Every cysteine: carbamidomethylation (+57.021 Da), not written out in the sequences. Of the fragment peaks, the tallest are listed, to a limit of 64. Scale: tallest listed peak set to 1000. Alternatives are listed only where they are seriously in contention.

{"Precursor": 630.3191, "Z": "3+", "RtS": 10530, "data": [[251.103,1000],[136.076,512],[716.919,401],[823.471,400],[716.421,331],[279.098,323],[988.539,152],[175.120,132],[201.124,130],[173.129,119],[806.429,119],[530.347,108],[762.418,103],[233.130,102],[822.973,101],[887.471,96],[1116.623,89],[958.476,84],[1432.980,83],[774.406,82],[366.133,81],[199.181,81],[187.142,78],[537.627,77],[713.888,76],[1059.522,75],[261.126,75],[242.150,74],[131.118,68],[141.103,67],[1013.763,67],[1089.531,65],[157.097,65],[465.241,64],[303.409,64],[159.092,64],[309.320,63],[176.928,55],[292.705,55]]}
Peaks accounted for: 530.347 is y4; 774.406 is y6; 988.539 is y8; 1116.623 is y9; 713.888 is y11(2+); 762.418 is y12(2+); 537.627 is y13(3+); 887.471 is y14(2+); 279.098 is b2; 366.133 is b3; 251.103 is a2; 233.130 is int. PY-CO; 261.126 is int. PY; 136.076 is immonium Y
Top hit: DYSPYFKTIEDLRNK, probability 99%
Modifications: none
Chemical formula: C86H129N21O27
Precursor mass error: -0.6 ppm
Backbone bonds with an ion: 8 of 14
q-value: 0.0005
Observed mass: 1887.935 Da
Residues whose order the peaks leave open: Y5-F6, T8-I9, E10-D11, L12-K15

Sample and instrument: The sample is from Escherichia coli. Seawater filtered to >0.8, 0.2-0.8 and <0.2 µm fractions; urea/thiourea lysis, bead-beating, FASP trypsin digestion, C18 desalting; 90 min nanoLC gradient, Q Exactive, DDA. Recorded for this sample: material: seawater plankton. Enzyme used for proteolysis: trypsin. The instrument used was Q Exactive.